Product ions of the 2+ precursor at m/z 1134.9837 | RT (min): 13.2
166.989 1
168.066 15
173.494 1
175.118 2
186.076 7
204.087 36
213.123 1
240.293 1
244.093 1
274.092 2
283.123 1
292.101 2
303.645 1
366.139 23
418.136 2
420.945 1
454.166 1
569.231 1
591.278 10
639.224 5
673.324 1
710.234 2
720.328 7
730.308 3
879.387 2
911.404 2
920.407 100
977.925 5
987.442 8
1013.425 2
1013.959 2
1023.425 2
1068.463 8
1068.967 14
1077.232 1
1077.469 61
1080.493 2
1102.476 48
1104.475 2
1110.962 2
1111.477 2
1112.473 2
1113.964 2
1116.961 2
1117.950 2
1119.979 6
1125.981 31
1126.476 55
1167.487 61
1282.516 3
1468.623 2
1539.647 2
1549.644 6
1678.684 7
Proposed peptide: DQADGSRASVDSGSSEEQGGSSR
Est. probability: 0.99
PTMs: none
Monoisotopic mass: 2267.9487 Da
Intensity explained: 77%
Cleavages seen: 12 of 22
Protein: Polymeric immunoglobulin receptor (PIGR, P01833)
Protein positions: 616-638
Organism: Homo sapiens
Peak identities: y1 (175.118), y6 (591.278), y7 (720.328), y10 (1023.425), y12 (1167.487), y13 (1282.516), y15 (1468.623), y16 (1539.647), y19^2+ (920.407), y20^2+ (977.925), y21^2+ (1013.425), y22^2+ (1077.469), b2 (244.093), b7 (730.308), b10 (987.442), b11 (1102.476), b16 (1549.644), b17 (1678.684), y19-18^2+ (911.404), y22-18^2+ (1068.463), y22-17^2+ (1068.967), p-18^2+ (1125.981), p-17^2+ (1126.476)

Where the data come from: The analysed material came from Homo sapiens. Breast milk peptide extracts analysed by HPLC-high resolution MS/MS on a Q Exactive instrument; peptides matched to bovine milk proteins. Sample conditions: material: breast milk. Digestion protease: trypsin. Fragmentation type: HCD.